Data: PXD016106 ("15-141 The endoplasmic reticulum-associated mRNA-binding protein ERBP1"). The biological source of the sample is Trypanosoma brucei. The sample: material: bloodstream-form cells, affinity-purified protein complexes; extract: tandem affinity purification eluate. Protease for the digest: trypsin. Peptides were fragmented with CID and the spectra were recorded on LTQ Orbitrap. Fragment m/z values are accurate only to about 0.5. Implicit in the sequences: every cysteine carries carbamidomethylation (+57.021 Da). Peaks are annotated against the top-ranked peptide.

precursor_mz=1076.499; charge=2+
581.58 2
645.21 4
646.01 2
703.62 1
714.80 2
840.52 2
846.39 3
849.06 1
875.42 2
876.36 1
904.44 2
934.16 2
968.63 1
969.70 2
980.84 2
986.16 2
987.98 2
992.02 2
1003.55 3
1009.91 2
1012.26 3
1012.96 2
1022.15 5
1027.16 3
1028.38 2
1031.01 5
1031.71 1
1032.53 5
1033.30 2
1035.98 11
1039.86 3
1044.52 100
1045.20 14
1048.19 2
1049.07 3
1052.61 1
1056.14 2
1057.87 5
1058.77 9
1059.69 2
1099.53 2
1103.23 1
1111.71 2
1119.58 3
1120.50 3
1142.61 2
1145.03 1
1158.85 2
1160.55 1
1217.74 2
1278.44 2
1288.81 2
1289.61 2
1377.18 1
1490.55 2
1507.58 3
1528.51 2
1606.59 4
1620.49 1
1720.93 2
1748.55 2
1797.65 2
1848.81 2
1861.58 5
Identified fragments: 645.21 b5, 646.01 b5 isotope, 846.39 y8-17, 1032.53 b8, 1120.50 y11, 1507.58 y14, 1606.59 y15, 1748.55 b15, 1848.81 y17, 1861.58 b16
Best match: M[+15.9949]REIVCVQAGQ[+0.9840]CGNQIGSK
Match probability: 90%
Other contenders: M[+15.9949]REIVCVQAGQCGN[+0.9840]QIGSK [5%]
Calculated monoisotopic mass: 2150.9871 Da; Matched intensity: 12%; Bond coverage: 6 of 18; From protein: Tubulin beta chain (TB927.1.2330, Q4GYY6); Taxon: Trypanosoma brucei; Measured neutral mass: 2150.983 Da; Order taken from the database: M1-R2, E3-I4, C6-Q8, A9-Q15, G17-K19